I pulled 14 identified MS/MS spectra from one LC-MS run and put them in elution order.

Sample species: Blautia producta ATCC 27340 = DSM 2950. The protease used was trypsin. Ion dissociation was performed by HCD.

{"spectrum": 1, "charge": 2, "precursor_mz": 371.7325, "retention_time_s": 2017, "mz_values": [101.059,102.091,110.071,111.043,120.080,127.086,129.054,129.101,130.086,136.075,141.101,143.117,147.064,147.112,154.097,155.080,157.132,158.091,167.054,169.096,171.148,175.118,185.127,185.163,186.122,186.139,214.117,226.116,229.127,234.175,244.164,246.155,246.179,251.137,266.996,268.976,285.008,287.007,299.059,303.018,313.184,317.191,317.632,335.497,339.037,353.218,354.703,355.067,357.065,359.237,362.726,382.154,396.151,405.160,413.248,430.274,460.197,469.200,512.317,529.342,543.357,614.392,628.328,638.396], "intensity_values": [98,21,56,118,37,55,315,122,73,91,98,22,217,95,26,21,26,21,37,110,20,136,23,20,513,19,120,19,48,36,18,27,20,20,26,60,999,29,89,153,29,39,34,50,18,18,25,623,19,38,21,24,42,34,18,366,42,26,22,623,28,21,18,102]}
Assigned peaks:
ion	m/z
y1	175.118
y2	246.155
y3	359.237
y4	430.274
y5	529.342
b2	214.117
b3	313.184
y1-NH3	158.091
y2-NH3	229.127
y4-NH3	413.248
y5-NH3	512.317
a2	186.122
p-H2O(2+)	362.726
Candidate: NVVAIAR
Probability: 99%
Theoretical neutral mass: 741.4497 Da; Source protein: D-3-phosphoglycerate dehydrogenase (GXM18_28405, A0ABX6JGE3); Order taken from the database: N1-V2

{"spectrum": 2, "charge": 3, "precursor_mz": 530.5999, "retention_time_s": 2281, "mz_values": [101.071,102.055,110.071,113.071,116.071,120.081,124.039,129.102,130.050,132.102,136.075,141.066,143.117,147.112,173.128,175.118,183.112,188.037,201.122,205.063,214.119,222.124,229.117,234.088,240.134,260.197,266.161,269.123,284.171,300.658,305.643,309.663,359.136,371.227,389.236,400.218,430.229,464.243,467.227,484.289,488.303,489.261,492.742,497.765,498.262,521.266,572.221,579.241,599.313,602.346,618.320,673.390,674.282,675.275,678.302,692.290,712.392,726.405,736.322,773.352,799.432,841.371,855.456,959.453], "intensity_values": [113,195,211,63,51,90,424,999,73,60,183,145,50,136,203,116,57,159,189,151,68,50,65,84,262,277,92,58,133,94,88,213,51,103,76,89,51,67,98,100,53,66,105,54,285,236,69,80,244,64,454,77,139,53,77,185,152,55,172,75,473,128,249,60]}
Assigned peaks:
ion	m/z
y1	147.112
y2	284.171
y4	484.289
y5	599.313
y6	712.392
y7	799.432
y7(2+)	400.218
b2	205.063
b6	692.290
y1-H2O	129.102
y2-H2O	266.161
b2-CH4SO	141.066
b6-H2O	674.282
b7-H2O	773.352
E immonium	102.055
H immonium	110.071
Candidate: M(+15.99)GKEETVSLDSLHK
Probability: 99%
Theoretical neutral mass: 1588.7767 Da; Source protein: Helix-turn-helix transcriptional regulator (GXM18_11905, A0ABX6JBJ5); Order taken from the database: M1-G2, K3-T6, S11-L12

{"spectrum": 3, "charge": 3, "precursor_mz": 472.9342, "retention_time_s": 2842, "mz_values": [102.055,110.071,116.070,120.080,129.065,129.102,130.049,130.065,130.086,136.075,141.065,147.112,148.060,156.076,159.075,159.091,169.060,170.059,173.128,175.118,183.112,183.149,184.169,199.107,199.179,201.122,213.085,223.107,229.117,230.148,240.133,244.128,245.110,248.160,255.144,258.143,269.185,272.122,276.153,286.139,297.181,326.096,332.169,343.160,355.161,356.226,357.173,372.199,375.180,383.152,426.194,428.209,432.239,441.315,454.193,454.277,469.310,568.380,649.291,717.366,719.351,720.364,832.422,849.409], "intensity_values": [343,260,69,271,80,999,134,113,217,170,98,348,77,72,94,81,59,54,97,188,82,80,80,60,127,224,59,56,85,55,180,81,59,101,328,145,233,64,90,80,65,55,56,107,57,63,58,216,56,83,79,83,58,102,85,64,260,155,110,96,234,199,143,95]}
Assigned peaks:
ion	m/z
y1	147.112
y2	248.160
y7	720.364
y8	849.409
b4	356.226
b5	469.310
b6	568.380
y1-H2O	129.102
y1-NH3	130.086
y2-H2O	230.148
y2-NH3(2+)	116.070
b3-NH3	240.133
b3-H2O(2+)	120.080
a5	441.315
int. VEG	286.139
int. VEGA	357.173
E immonium	102.055
Candidate: KGAVLVEGANMVTK
Probability: 90%
Theoretical neutral mass: 1415.7806 Da; Source protein: Large ribosomal subunit protein uL24 (rplX, A0ABX6JFQ8); Order taken from the database: K1-V4, G8-V12

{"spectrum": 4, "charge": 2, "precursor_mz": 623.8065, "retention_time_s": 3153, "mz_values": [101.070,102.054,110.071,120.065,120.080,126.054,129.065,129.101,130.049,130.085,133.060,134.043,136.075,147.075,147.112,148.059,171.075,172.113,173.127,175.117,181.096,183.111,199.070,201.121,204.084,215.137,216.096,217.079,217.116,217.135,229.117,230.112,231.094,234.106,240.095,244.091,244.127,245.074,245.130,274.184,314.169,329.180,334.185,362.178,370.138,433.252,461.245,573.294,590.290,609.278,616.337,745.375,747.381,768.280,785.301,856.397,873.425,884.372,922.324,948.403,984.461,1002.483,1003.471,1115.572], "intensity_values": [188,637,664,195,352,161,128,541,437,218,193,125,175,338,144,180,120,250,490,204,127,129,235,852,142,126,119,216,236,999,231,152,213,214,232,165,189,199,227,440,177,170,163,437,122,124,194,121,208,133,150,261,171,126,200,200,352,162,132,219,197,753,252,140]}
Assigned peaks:
ion	m/z
y1	175.117
y2	274.184
y5	616.337
y6	745.375
y7	873.425
y8	1002.483
y9	1115.572
b2	245.130
y7-NH3	856.397
y8-H2O	984.461
a2	217.135
Q immonium	101.070
E immonium	102.054
Candidate: MIEQENLDVR
Probability: 99%
Theoretical neutral mass: 1245.6023 Da; Source protein: UPF0210 protein GXM18_00660 (GXM18_00660, A0ABX6J226); Order taken from the database: N6-D8

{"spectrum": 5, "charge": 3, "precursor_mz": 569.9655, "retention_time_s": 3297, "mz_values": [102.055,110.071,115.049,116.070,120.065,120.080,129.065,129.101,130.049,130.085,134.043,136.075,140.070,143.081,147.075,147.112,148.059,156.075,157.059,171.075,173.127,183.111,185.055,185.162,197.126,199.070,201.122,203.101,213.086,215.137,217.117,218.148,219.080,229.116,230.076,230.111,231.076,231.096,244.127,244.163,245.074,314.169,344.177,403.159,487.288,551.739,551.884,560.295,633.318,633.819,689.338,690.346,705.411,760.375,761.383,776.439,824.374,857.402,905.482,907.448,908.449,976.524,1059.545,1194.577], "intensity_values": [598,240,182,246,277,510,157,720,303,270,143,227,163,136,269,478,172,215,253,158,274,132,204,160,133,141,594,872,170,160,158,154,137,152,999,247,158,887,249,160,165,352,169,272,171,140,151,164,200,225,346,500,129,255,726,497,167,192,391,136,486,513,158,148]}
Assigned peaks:
ion	m/z
y1	147.112
y6	705.411
y7	776.439
y8	905.482
y9	976.524
y11	1194.577
y12(2+)	633.318
b2	231.096
b3	344.177
y1-H2O	129.101
y1-NH3	130.085
b2-H2O	213.086
a2	203.101
E immonium	102.055
y12(2+) M+1	633.819
Candidate: TELVAAM(+15.99)AEATELSKK
Probability: 99%
Theoretical neutral mass: 1706.8761 Da; Source protein: HU family DNA-binding protein (GXM18_22690, A0ABX6JHC0); Order taken from the database: T1-E2, A6-M7, T11-K15

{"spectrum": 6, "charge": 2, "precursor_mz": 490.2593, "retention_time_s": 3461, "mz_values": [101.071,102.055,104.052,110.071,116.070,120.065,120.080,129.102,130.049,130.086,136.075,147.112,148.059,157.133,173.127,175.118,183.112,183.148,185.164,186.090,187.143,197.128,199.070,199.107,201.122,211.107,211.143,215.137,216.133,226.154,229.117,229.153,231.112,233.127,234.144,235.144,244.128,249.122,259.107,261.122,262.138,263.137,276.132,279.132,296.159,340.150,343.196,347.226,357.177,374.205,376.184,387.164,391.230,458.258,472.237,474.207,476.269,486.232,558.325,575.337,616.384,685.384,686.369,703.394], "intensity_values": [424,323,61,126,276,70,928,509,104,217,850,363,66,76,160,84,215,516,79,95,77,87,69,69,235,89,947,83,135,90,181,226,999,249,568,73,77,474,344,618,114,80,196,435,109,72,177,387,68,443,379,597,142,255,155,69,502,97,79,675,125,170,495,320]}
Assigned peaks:
ion	m/z
y1	147.112
y2	234.144
y3	347.226
y4	476.269
y5	575.337
y6	703.394
y1-H2O	129.102
y1-NH3	130.086
y2-H2O	216.133
y4-H2O	458.258
y6-H2O	685.384
y6-NH3	686.369
y6-H2O(2+)	343.196
b2-H2O	259.107
b3-H2O	387.164
b4-H2O	486.232
a1	102.055
a2	249.122
int. LS-CO	173.127
int. LS-H2O	183.112
int. LS	201.122
int. VE-H2O	211.107
int. VE	229.117
int. FQ	276.132
int. QVE	357.177
Q immonium	101.071
F immonium	120.080
Candidate: EFQVELSK
Probability: 99%
Theoretical neutral mass: 978.5022 Da; Source protein: ABC transporter substrate-binding protein (GXM18_05365, A0ABX6J4D7); Order taken from the database: E1-F2

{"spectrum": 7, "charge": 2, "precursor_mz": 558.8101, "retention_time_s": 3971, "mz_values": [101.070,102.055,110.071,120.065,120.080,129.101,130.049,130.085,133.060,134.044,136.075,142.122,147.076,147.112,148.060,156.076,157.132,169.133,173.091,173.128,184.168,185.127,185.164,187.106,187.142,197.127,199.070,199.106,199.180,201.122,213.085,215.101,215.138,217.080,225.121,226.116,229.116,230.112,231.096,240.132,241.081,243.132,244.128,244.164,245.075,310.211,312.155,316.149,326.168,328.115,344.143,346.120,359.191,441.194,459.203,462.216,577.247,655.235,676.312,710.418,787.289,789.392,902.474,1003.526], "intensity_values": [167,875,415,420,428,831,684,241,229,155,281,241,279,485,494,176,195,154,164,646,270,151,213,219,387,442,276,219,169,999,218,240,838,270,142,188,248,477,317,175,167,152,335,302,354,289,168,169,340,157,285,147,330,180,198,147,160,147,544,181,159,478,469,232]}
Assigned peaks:
ion	m/z
y1	147.112
y4	462.216
y5	577.247
y6	676.312
y7	789.392
y8	902.474
y9	1003.526
b2	215.138
y1-H2O	129.101
y1-NH3	130.085
b2-H2O	197.127
b3-H2O	310.211
a2	187.142
E immonium	102.055
Candidate: LTLIVDGEEK
Probability: 99%
Theoretical neutral mass: 1115.6074 Da; Source protein: ABC transporter permease (GXM18_24930, A0ABX6JI24); Order taken from the database: G7-E9

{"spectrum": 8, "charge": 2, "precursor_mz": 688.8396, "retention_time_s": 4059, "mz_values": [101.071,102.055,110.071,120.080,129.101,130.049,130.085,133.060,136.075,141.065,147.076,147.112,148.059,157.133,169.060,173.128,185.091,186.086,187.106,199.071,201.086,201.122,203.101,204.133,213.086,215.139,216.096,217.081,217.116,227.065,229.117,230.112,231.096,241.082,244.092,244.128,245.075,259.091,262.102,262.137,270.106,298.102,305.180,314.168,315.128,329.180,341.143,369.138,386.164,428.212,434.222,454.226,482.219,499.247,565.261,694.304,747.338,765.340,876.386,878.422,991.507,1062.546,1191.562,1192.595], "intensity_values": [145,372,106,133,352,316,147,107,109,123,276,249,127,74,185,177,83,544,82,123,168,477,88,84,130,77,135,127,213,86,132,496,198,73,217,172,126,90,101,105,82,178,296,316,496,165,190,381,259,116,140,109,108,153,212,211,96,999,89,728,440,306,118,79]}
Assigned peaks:
ion	m/z
y1	147.112
y2	204.133
y3	305.180
y4	434.222
y5	565.261
y6	694.304
y7	765.340
y8	878.422
y9	991.507
y10	1062.546
b2	186.086
b3	315.128
b4	386.164
b5	499.247
y1-H2O	129.101
y1-NH3	130.085
y2-NH3	187.106
b2-NH3	169.060
b3-NH3	298.102
b4-NH3	369.138
b5-NH3	482.219
int. EA	201.086
int. ET-CO	203.101
int. ET-H2O	213.086
int. NE-CO	216.096
int. ET	231.096
int. NE	244.092
int. EAL	314.168
int. NEAL	428.212
E immonium	102.055
Candidate: ANEALIAEMETGK
Probability: 99%
Theoretical neutral mass: 1375.6653 Da; Source protein: DUF6673 domain-containing protein (GXM18_27475, A0ABX6JF96); Order taken from the database: A1-N2

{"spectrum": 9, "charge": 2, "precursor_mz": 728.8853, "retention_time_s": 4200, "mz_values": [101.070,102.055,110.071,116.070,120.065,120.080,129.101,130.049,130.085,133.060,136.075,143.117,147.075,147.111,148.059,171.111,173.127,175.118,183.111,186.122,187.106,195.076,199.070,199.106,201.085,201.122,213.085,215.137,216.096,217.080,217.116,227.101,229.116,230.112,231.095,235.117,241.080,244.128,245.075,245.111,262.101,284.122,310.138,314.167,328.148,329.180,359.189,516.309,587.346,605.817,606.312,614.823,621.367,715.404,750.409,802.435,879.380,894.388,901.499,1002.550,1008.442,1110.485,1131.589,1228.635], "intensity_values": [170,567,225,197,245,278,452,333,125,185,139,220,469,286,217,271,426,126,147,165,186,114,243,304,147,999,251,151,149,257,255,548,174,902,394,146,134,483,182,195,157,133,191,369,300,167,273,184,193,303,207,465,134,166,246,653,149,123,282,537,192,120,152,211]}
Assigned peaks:
ion	m/z
y1	147.111
y6	516.309
y7	587.346
y8	715.404
y9	802.435
y10	901.499
y11	1002.550
y12	1131.589
y13	1228.635
y13(2+)	614.823
b2	229.116
y1-H2O	129.101
y1-NH3	130.085
y13-H2O(2+)	605.817
y13-NH3(2+)	606.312
a2	201.122
int. PET-H2O	310.138
int. PET	328.148
Q immonium	101.070
E immonium	102.055
Candidate: DIPETVSQAGAAAVK
Probability: 99%
Theoretical neutral mass: 1455.7569 Da; Source protein: CoB--CoM heterodisulfide reductase iron-sulfur subunit A family protein (GXM18_18305, A0ABX6JAV5); Order taken from the database: D1-I2, G10-V14

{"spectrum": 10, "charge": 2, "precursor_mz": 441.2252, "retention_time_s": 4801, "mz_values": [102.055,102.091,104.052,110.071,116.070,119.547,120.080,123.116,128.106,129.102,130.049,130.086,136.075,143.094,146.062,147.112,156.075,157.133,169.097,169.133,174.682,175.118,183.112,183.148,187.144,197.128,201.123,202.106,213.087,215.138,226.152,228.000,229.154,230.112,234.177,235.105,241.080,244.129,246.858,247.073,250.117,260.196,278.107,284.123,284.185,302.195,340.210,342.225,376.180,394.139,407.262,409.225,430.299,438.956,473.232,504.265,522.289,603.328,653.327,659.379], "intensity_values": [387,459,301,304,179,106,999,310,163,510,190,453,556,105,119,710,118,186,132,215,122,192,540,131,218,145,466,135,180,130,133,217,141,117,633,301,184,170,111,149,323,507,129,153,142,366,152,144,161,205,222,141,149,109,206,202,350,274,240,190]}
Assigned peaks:
ion	m/z
y1	147.112
y2	260.196
y3	407.262
y4	522.289
y5	653.327
y1-H2O	129.102
y1-NH3	130.086
a1	102.055
a2	201.123
int. MDF	394.139
M immonium	104.052
F immonium	120.080
Candidate: EVMDFLK
Probability: 98%
Theoretical neutral mass: 880.4364 Da; Source protein: Translation initiation factor IF-2 (infB, A0ABX6J9M7); Order taken from the database: E1-V2

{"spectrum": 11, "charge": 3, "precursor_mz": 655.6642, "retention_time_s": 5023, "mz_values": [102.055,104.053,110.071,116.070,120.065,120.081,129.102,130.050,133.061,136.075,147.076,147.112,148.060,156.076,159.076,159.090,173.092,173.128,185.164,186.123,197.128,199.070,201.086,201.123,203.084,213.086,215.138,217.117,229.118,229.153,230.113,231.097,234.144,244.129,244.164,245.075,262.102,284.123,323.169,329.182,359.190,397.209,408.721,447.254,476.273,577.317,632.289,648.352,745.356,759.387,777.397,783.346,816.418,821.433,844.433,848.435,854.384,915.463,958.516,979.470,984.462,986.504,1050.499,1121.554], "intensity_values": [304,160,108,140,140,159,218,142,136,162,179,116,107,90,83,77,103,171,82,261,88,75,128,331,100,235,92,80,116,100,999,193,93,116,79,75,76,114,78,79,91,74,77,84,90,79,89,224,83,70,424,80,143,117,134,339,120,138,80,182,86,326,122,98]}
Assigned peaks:
ion	m/z
y1	147.112
y2	234.144
y4	476.273
y5	577.317
y6	648.352
y7	777.397
y8	848.435
y9	979.470
y10	1050.499
y11	1121.554
b5	632.289
b6	745.356
b7	844.433
b8	915.463
b9	986.504
y1-H2O	129.102
y2-NH3	217.117
y7-H2O	759.387
a9	958.516
E immonium	102.055
M immonium	104.053
Candidate: MNRTELVAAMAEATELSK
Probability: 99%
Theoretical neutral mass: 1963.9707 Da; Source protein: HU family DNA-binding protein (GXM18_22690, A0ABX6JHC0); Order taken from the database: M1-E5, E15-L16

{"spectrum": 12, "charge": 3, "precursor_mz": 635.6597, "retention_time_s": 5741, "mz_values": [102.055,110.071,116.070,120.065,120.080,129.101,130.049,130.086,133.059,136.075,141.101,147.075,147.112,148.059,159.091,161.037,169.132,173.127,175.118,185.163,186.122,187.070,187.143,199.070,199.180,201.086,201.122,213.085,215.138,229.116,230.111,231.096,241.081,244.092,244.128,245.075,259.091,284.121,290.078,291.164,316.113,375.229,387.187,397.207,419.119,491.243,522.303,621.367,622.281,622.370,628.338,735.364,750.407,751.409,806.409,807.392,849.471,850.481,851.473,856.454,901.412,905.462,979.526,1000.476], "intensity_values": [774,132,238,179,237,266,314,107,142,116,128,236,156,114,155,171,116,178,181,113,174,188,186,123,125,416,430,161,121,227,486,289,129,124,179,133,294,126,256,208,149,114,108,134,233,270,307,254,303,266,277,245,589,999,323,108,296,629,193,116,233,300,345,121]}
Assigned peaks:
ion	m/z
y1	147.112
y3	291.164
y5	491.243
y6	622.281
y7	735.364
y8	806.409
y9	905.462
b7(2+)	387.187
b8	901.412
b9	1000.476
y1-H2O	129.101
y1-NH3	130.086
y2-H2O	186.122
E immonium	102.055
Candidate: SKEEALDQVVALMAESGK
Probability: 99%
Theoretical neutral mass: 1903.9561 Da; Source protein: PTS transporter subunit EIIA (GXM18_13175, A0ABX6JC24); Order taken from the database: S1-D7, A14-E15, S16-G17

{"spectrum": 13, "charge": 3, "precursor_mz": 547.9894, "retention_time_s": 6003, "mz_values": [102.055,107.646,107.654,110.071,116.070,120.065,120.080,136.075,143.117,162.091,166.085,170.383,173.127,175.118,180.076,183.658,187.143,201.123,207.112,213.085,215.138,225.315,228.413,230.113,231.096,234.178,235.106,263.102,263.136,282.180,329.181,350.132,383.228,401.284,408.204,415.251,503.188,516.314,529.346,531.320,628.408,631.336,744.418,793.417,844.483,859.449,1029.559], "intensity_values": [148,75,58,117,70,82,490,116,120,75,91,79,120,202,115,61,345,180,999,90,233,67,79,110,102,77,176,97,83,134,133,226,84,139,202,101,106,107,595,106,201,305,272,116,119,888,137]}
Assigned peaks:
ion	m/z
y1	175.118
y5	529.346
y6	628.408
y8	844.483
y10	1029.559
b2	215.138
b4	415.251
a2	187.143
Candidate: TIISVVGQDTVGIIAR
Probability: 90%
Theoretical neutral mass: 1640.9461 Da; Source protein: UPF0237 protein GXM18_00655 (GXM18_00655, A0ABX6J219); Order taken from the database: T1-I2, I3-S4, G7-Q8, D9-T10, G12-A15

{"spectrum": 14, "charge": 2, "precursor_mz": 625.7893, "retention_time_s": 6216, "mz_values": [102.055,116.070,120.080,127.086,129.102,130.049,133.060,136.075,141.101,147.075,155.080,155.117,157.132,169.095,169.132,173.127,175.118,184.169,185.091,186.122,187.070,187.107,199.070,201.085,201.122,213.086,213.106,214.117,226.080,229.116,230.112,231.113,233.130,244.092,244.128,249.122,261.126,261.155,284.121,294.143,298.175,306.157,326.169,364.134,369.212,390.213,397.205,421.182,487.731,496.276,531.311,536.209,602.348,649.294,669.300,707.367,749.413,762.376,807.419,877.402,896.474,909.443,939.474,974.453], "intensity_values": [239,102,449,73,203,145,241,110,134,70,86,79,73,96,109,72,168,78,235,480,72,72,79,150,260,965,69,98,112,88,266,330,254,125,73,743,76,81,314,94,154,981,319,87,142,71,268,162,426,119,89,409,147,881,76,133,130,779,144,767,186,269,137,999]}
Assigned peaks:
ion	m/z
y1	175.118
y2	306.157
y3	421.182
y4	536.209
y5	649.294
y6	762.376
y7	877.402
y8	974.453
y8(2+)	487.731
a1	102.055
a2	249.122
int. PD-CO	185.091
int. DI-CO	201.122
int. PD	213.086
int. DI	229.116
int. PDI	326.169
int. PDIIDD	669.300
F immonium	120.080
Candidate: EFPDIIDDMR
Probability: 99%
Theoretical neutral mass: 1249.5649 Da; Source protein: ATP synthase subunit F (GXM18_13065, A0ABX6JBW7); Order taken from the database: E1-F2